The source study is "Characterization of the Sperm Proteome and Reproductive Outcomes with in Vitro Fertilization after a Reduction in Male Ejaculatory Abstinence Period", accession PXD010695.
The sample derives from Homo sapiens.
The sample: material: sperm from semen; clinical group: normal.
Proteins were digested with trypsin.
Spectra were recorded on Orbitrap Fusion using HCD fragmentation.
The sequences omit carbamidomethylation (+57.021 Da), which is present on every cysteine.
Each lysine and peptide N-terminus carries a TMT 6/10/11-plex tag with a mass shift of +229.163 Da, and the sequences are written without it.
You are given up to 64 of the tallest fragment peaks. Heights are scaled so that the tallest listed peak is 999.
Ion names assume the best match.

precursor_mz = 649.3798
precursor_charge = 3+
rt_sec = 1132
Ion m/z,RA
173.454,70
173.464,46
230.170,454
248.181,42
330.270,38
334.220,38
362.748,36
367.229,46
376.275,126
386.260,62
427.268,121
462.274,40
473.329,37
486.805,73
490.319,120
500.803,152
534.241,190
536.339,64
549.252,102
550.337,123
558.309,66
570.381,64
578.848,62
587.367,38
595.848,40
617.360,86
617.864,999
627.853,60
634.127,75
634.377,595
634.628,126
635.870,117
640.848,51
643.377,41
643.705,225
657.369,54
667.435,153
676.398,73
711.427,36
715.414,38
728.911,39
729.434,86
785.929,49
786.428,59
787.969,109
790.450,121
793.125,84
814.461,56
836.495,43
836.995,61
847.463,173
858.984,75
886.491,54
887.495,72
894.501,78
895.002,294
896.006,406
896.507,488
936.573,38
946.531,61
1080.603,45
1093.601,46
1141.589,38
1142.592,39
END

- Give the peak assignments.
  376.28 = y(1); 490.32 = y(2); 676.40 = y(3); 847.46 = y(5); 946.53 = y(6); 1093.60 = y(7); 367.23 = b(1); 362.75 = b(2)^2; 427.27 = b(3)^2; 500.80 = b(4)^2; 550.34 = b(5)^2; 578.85 = b(6)^2; 635.87 = b(7)^2; 728.91 = b(8)^2; 785.93 = b(9)^2; 643.38 = precursor-18^3; 643.71 = precursor-17^3; 634.38 = KEF internal; 230.17 = cleaved tag; 786.43 = b(9)^2 isotope

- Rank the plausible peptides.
  HKEFVGNWNK
Reliability: firm, 99%
Competing matches: nothing close

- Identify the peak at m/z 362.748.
  m/z 362.748 is assigned as b(2)^2, that is, the first 2 residues (HK), charge 2+.